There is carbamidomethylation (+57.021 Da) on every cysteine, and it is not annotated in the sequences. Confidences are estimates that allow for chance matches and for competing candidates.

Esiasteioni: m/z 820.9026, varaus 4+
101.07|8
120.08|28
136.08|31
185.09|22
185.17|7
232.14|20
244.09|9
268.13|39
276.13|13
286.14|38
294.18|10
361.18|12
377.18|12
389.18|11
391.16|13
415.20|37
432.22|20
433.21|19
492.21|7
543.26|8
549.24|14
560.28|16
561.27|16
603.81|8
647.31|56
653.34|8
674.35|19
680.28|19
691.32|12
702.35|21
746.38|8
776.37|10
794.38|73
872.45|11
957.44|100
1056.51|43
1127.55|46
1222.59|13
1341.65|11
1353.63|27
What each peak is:
| m/z | ion |
|---|---|
| 232.14 | y2 |
| 361.18 | y3 |
| 432.22 | y4 |
| 560.28 | y5 |
| 647.31 | y6 |
| 794.38 | y7 |
| 957.44 | y8 |
| 1056.51 | y9 |
| 1127.55 | y10 |
| 1341.65 | y12 |
| 185.09 | b2 |
| 286.14 | b3 |
| 433.21 | b4 |
| 561.27 | b5 |
| 674.35 | b6 |
| 1222.59 | b11 |
| 1353.63 | b12 |
| 776.37 | y7-H2O |
| 389.18 | y7-NH3^2+ |
| 268.13 | b3-H2O |
| 415.20 | b4-H2O |
| 543.26 | b5-H2O |
| 244.09 | QD internal |
| 276.13 | FQ internal |
| 377.18 | TFQ internal |
| 391.16 | FQD internal |
| 492.21 | TFQD internal |
| 549.24 | PGHQE internal |
| 680.28 | PGHQEM internal |
| 702.35 | PLTFQD internal |
| 101.07 | imm Q |
| 120.08 | imm F |
| 136.08 | imm Y |
ID: [+42.0106]-AATFQLPGHQEMPLTFQDVAVYFSQAEGR
How sure: 99%
Mods: acetylation on the N-terminus | Error: +4.7 ppm | Source protein: Zinc finger protein 251 (ZNF251, Q9BRH9) | Protein's organism: Homo sapiens | Observed mass: 3279.581 Da | Order not fixed by the main ion series: A1-A2, P7-E11, P13-Q17, D18-V19, G28-R29

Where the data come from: The sample comes from Homo sapiens. Conditions of this sample: strain: U2OS; material: cells; method: Q Exactive HF; fraction: F6. For digestion, trypsin was used. Tandem mass spectra were obtained by HCD.